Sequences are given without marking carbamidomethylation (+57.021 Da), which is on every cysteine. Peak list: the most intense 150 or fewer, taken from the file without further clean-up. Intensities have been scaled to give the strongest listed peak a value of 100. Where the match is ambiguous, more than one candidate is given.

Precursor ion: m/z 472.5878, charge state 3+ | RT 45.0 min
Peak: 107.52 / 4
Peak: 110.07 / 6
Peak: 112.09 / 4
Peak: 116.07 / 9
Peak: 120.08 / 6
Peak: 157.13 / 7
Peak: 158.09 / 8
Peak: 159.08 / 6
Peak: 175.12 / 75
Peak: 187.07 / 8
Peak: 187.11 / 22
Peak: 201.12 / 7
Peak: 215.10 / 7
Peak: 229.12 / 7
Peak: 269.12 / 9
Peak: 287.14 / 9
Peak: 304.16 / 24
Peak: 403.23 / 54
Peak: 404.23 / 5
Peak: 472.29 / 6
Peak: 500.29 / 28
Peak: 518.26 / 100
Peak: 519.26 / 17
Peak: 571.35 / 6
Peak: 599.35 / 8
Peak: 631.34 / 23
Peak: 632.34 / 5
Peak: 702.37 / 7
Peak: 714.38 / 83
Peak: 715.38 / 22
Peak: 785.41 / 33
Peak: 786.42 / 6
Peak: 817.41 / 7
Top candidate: LRETVDALDVER, 99%
Precursor error: -0.0 ppm
Explained intensity: 93%
Bonds covered: 8 of 11
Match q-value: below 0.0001
Measured neutral mass: 1414.742 Da
Fragment assignments: 112.09 [Imm-R-17] | 158.09 [y1-17] | 159.08 [int(DA-28)] | 175.12 [y1] | 187.07 [int(DA)] | 187.11 [int(VD-28)] | 201.12 [int(TV)] | 215.10 [int(VD)] | 229.12 [int(LD)] | 287.14 [y2-17] | 304.16 [y2] | 403.23 [y3] | 404.23 [y3 iso1] | 472.29 [a4] | 500.29 [b4] | 518.26 [y4] | 519.26 [y4 iso1] | 571.35 [a5] | 599.35 [b5] | 631.34 [y5] | 632.34 [y5 iso1] | 702.37 [y6] | 714.38 [b6] | 715.38 [b6 iso1] | 785.41 [b7] | 786.42 [b7 iso1] | 817.41 [y7]

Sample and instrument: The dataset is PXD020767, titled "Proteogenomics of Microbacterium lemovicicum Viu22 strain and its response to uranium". Species of origin: Microbacterium sp. LEw-1055. Experimental condition: strain: Viu22. The proteins were cleaved with trypsin. The measurements were made on Q Exactive HF.